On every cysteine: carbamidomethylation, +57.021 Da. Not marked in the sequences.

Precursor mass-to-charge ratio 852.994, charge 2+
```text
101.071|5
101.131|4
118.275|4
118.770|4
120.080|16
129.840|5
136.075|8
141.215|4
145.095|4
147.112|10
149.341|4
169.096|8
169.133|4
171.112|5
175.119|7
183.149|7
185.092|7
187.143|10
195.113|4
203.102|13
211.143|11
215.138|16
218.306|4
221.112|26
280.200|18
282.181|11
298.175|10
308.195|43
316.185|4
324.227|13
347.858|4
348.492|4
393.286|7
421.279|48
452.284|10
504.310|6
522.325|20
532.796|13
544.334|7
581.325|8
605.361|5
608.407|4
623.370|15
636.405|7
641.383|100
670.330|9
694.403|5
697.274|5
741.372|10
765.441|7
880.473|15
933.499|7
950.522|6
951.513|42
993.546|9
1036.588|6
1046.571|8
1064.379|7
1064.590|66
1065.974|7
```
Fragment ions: 221.112: y2 +TT, 544.334: y5 +PIL, 641.383: y6 +P, 169.096: b2 +AP, 282.181: b3 +I, 452.284: b5 +LG, 636.405: b7 +AL, 765.441: b8 +Q(+0.98), 880.473: b9 +D, 951.513: b10 +A, 1064.590: b11 +L, 203.102: y2-18, 316.185: y3-18, 623.370: y6-18, 933.499: b10-18, 1046.571: b11-18, 608.407: a7, 171.112: LG internal, 183.149: PI-28 internal, 187.143: LT-28 internal, 195.113: PP internal, 211.143: PI internal, 215.138: LT internal, 308.195: LPP internal, 324.227: PIL internal, 421.279: LPPI internal, 522.325: PPILT internal
Peptide: APILGALQ(+0.98)DALPPILTT (0.99)
Modified residues: deamidation on Q8
Chemical formula: C79H133N17O24
Matched intensity: 70%
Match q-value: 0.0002
Observed mass: 1703.973 Da

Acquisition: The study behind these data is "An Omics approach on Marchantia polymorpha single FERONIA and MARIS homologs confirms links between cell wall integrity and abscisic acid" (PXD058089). Species of origin: Marchantia polymorpha. Conditions of this sample: run type: fraction series; material: thallus with rhizoids; pooled conditions: Tak-1, Tak-2, Mpfer-1, Mpmri-1; extract: strong cation exchange fractionation; fraction: SCX fraction 5. Protein cleavage by trypsin. Fragmentation by HCD; spectra measured on Q Exactive Plus.